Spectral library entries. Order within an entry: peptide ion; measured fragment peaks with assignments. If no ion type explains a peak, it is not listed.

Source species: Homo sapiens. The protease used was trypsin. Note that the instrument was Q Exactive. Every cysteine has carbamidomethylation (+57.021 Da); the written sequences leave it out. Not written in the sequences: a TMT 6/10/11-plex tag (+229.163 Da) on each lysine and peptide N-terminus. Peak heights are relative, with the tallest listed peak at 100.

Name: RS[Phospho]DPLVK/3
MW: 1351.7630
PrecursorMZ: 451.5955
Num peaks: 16
112.09 11 imm R-NH3
193.64 35 b1++
228.15 57 b2-H3PO4++
230.17 100 tag ion
277.14 36 b2++
285.66 84 b3-H3PO4++
325.65 4 b3-H2O++
334.65 39 b3++
376.28 83 y1
386.27 10 b1
455.29 5 b2-H3PO4
475.34 61 y2
570.32 11 b3-H3PO4
588.43 17 y3
651.27 5 b3-NH3
685.48 71 y4
Est. probability: 99%

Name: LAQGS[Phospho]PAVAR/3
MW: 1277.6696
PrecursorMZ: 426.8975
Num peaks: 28
112.09 6 imm R-NH3
141.10 8 internal PA-CO
143.12 12 internal AV-CO
158.09 21 y1-NH3
169.10 11 internal PA
171.11 13 internal AV
175.12 66 y1
229.13 28 y2-NH3
230.17 63 tag ion
246.16 25 y2
257.16 4 y5++
268.16 4 internal PAV
315.26 34 a1
320.18 4 y7-H3PO4++
328.20 6 y3-NH3
343.25 100 b1
345.22 43 y3
386.30 17 a2
399.23 5 y4-NH3
414.29 93 b2
416.26 91 y4
513.31 16 y5
514.35 10 a3
542.35 30 b3
581.36 5 b4-H2O
599.37 5 b4
639.36 22 y7-H3PO4
668.39 11 b5-H3PO4
Est. probability: 99%

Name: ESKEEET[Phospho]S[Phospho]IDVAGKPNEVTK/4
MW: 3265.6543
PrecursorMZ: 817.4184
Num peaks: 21
230.17 100 tag ion
331.22 5 a1
341.14 5 internal PNE
359.21 10 b1
376.27 20 y1
466.78 9 b4++
477.32 18 y2
531.30 14 b5++
576.39 13 y3
595.82 13 b6++
637.34 21 b7-H3PO4++
637.40 4 y7++
665.91 10 y8++
701.42 11 y9++
705.43 7 y4
750.96 19 y10++
808.47 7 y11++
819.48 6 y5
865.02 4 y12++
899.53 6 y13-H3PO4++
916.53 58 y6
Est. probability: 99%

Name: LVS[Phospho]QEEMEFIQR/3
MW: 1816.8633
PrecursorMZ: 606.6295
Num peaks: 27
120.08 42 imm F
158.09 9 y1-NH3
175.12 63 y1
230.17 84 tag ion
233.09 22 internal EM-CO
249.12 13 internal EF-CO
261.09 35 internal EM
277.12 11 internal EF
286.15 37 y2-NH3
303.18 33 y2
315.26 46 a1
343.25 100 b1
399.24 14 y3-NH3
408.16 12 internal MEF
414.33 20 a2
416.26 40 y3
442.32 51 b2
511.34 49 b3-H3PO4
563.33 78 y4
639.40 72 b4-H3PO4
674.36 12 y5-H2O
692.37 66 y5
768.44 54 b5-H3PO4
823.41 54 y6
897.48 37 b6-H3PO4
934.44 13 y7-H2O
952.45 24 y7
Est. probability: 99%